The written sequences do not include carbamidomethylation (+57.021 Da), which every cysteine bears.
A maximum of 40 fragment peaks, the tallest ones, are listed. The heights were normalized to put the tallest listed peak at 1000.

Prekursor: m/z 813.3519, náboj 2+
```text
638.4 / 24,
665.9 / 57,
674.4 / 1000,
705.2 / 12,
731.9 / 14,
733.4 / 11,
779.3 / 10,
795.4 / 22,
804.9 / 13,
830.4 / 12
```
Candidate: RCYPRNPCQDPY (fairly confident)
Calculated mass: 1624.6875 Da
Precursor mass error: +1.1 ppm
Protein match: EGF-containing fibulin-like extracellular matrix protein 1 (EFEMP1, Q12805)
Protein positions: 358-369
Protein's organism: Homo sapiens
Observed mass: 1624.689 Da
Order not shown by the fragments: R1-D10, P11-Y12
Matched peaks:
674.4,b10(2+)

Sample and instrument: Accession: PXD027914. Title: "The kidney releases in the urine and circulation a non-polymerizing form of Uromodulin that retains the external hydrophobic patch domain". The sample originates from Homo sapiens. Experimental condition: method: Orbitrap Fusion Lumos, chymotrypsin digest, CID. Protein digestion was performed with chymotrypsin. The method of fragmentation was CID. Expect fragment mass errors of up to 0.5 m/z.